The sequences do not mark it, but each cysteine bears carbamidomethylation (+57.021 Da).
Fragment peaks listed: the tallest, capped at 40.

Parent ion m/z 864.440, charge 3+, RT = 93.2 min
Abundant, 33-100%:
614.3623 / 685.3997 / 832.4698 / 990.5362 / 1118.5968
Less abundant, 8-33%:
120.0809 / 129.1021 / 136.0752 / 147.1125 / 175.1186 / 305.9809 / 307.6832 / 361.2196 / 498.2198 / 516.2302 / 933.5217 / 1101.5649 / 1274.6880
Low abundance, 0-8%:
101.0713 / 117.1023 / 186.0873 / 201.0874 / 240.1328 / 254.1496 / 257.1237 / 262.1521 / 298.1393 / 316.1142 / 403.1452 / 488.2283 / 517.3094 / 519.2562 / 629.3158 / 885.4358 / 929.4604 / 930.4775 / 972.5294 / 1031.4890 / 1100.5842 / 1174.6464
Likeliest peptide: AEDSLIANAFGVEGVQGTFAPGVVSR - confident
Modifications: none | Theoretical neutral mass: 2590.3027 Da | Backbone bonds with an ion: 17 of 25 | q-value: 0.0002 | Protein: inorganic diphosphatase (ppaC, Q18D73) | Protein positions: 491-516 | Organism: Clostridioides difficile | Order not shown by the fragments: A1-E2, A7-A9, F10-E13, G14-V15, G22-V23
Identified fragments: y1 175.1186 | y2 262.1521 | y3 361.2196 | y5 517.3094 | y6 614.3623 | y6++ 307.6832 | y7 685.3997 | y8 832.4698 | y9 933.5217 | y10 990.5362 | y11 1118.5968 | y13 1274.6880 | b2 201.0874 | b3 316.1142 | b4 403.1452 | b5 516.2302 | b6 629.3158 | b9 885.4358 | y10-H2O 972.5294 | y11-H2O 1100.5842 | y11-NH3 1101.5649 | b5-H2O 498.2198 | internal AN 186.0873 | internal PGV 254.1496 | internal ANA 257.1237 | immonium Q 101.0713 | immonium F 120.0809

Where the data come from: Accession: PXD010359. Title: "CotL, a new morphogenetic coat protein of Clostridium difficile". Sample species: Clostridioides difficile 630. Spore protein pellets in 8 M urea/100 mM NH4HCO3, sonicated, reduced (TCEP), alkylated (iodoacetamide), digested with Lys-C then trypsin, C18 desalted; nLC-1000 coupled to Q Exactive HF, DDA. Proteolytic enzyme: trypsin. Fragmentation by HCD; spectra measured on Q Exactive HF.